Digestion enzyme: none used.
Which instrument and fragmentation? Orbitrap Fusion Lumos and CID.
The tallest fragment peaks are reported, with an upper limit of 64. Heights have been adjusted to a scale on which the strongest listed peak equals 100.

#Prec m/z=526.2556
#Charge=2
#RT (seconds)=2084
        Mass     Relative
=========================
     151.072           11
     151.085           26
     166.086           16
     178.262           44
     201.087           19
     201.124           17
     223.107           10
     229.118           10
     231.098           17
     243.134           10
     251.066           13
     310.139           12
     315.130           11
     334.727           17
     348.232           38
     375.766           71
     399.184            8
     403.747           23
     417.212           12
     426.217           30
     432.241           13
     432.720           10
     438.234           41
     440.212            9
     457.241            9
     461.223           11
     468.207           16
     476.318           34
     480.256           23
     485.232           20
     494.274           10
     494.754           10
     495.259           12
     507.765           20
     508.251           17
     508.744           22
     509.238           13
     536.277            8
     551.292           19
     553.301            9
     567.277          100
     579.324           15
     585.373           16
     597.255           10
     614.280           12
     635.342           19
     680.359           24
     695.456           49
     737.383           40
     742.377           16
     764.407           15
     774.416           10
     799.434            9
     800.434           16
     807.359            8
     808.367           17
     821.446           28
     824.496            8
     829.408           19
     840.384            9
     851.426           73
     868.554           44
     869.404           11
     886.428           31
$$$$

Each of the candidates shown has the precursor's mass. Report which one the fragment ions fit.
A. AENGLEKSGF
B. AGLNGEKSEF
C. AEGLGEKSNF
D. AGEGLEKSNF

Answer: A

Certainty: 99%
Peak identities: 567.28 y5, 851.43 y8, 438.23 y4, 737.38 y7, 886.43 b9, 426.22 y8^2, 680.36 y6, 485.23 b5, 829.41 b8, 201.09 b2, 468.21 b5-NH3, 166.09 y1, 742.38 b7, 417.21 y8-H2O^2, 310.14 y3, 614.28 b6, 315.13 b3, 869.40 b9-NH3, 223.11 y2, 597.26 b6-NH3, 457.24 a5